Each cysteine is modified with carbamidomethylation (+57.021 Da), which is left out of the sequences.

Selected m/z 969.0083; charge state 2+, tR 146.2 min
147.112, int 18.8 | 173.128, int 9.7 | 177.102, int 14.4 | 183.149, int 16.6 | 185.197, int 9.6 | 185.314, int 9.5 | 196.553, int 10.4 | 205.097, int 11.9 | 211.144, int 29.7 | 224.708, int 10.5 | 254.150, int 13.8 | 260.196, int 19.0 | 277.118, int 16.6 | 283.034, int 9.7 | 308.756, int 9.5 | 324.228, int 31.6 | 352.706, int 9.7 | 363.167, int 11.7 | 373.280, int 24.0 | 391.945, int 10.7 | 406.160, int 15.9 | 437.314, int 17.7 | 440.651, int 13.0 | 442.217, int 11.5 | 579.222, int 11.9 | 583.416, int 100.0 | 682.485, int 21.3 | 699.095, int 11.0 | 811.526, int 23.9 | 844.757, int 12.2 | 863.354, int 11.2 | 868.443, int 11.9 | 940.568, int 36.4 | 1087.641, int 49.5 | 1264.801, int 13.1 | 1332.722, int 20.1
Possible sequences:
#1 ASIGFENMFEEVPIIIK, probability 99%
Calculated mass: 1936.0016 Da; Error: +0.2 ppm; Matched intensity: 71%; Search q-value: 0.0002; Protein: Eukaryotic translation initiation factor 3 subunit H (EIF3H, A0A671X6M8); Location: 186-202
Annotated peaks: 147.112 -> y1, 177.102 -> int GF-CO, 183.149 -> int PI-CO, 205.097 -> int GF, 211.144 -> int PI, 254.150 -> b3-H2O, 260.196 -> y2, 277.118 -> int FE, 324.228 -> int PII, 373.280 -> y3, 406.160 -> int FEE, 437.314 -> int PIII, 583.416 -> y5, 682.485 -> y6, 811.526 -> y7, 940.568 -> y8, 1087.641 -> y9, 1332.722 -> y11

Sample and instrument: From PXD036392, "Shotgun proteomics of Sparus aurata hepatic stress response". The sample was obtained from Sparus aurata. Recorded for this sample: material: liver; trial: hypoxia; time: 48 h. Proteins were proteolysed with trypsin. The instrument in this experiment was Q Exactive.